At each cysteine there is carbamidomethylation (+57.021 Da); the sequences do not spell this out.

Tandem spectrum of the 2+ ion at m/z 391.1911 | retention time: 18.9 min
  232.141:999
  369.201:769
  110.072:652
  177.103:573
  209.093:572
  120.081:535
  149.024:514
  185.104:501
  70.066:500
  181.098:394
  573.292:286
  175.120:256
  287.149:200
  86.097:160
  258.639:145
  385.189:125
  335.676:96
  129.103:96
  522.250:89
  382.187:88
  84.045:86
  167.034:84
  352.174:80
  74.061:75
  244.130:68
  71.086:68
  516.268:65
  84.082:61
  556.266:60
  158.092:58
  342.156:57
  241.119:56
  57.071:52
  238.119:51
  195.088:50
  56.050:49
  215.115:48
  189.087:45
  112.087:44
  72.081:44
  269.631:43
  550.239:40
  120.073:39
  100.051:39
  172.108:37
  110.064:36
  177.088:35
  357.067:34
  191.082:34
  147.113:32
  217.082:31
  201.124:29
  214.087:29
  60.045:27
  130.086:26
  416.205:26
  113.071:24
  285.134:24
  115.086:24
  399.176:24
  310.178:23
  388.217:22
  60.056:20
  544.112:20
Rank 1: (pyro)-QPGFHGR
Estimated probability: 0.99
Other contenders: none in contention
Precursor mass error: +1.2 ppm
Intensity explained: 67%
Cleavages seen: 6 of 6
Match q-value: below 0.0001
Measured neutral mass: 780.368 Da
Residues whose order the peaks leave open: none
Ion assignments:
  232.141:999 y2
  369.201:769 y3
  110.072:652 immonium H
  177.103:573 unassigned
  209.093:572 b2
  120.081:535 immonium F
  149.024:514 unassigned
  185.104:501 unassigned
  70.066:500 immonium P
  181.098:394 a2
  573.292:286 y5
  175.120:256 y1
  287.149:200 y5++
  86.097:160 unassigned
  258.639:145 y4++
  385.189:125 unassigned
  335.676:96 y6++
  129.103:96 unassigned
  522.250:89 a5
  382.187:88 precursor-H2O++
  84.045:86 a1
  167.034:84 unassigned
  352.174:80 y3-NH3
  74.061:75 unassigned
  244.130:68 unassigned
  71.086:68 unassigned
  516.268:65 y4
  84.082:61 unassigned
  556.266:60 y5-NH3
  158.092:58 y1-NH3
  342.156:57 int. GFH
  241.119:56 unassigned
  57.071:52 unassigned
  238.119:51 a3
  195.088:50 int. HG
  56.050:49 unassigned
  215.115:48 y2-NH3
  189.087:45 unassigned
  112.087:44 immonium R-NH3
  72.081:44 unassigned
  269.631:43 unassigned
  550.239:40 b5
  120.073:39 unassigned
  100.051:39 unassigned
  172.108:37 unassigned
  110.064:36 unassigned
  177.088:35 unassigned
  357.067:34 unassigned
  191.082:34 b2-H2O
  147.113:32 unassigned
  217.082:31 unassigned
  201.124:29 unassigned
  214.087:29 unassigned
  60.045:27 unassigned
  130.086:26 unassigned
  416.205:26 unassigned
  113.071:24 unassigned
  285.134:24 int. FH
  115.086:24 unassigned
  399.176:24 int. GFHG
  310.178:23 unassigned
  388.217:22 unassigned
  60.056:20 unassigned
  544.112:20 unassigned

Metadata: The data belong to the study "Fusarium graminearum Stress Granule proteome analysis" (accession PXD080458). The specimen is from Fusarium graminearum. Sample conditions: extract: stress granule-enriched fraction. The digest was prepared with trypsin. Data were collected on Q Exactive.